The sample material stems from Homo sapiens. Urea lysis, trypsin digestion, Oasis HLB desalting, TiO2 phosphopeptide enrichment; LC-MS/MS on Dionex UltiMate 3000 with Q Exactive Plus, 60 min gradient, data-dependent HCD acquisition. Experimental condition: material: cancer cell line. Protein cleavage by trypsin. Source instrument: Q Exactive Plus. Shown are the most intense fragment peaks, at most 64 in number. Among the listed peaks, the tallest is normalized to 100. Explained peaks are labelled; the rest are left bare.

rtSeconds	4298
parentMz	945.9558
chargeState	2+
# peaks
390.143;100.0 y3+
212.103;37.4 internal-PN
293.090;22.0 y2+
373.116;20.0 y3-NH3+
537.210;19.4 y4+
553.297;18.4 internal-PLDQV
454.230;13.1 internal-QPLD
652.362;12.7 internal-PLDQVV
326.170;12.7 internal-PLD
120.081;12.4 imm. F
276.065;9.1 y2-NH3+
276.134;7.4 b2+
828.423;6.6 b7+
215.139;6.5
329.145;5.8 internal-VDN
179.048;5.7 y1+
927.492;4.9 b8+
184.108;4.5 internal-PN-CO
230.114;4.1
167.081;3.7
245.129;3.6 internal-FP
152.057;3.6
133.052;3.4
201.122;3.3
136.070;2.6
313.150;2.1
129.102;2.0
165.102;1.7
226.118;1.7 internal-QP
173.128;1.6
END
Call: FQPLDQVVVDNVFPNC(+57.02)
Confidence: 0.90
Also possible: none
Modifications: carbamidomethylation on C16
Protein's organism: Homo sapiens
Precursor neutral mass: 1889.897 Da
Cleavage: one end was not made by the enzyme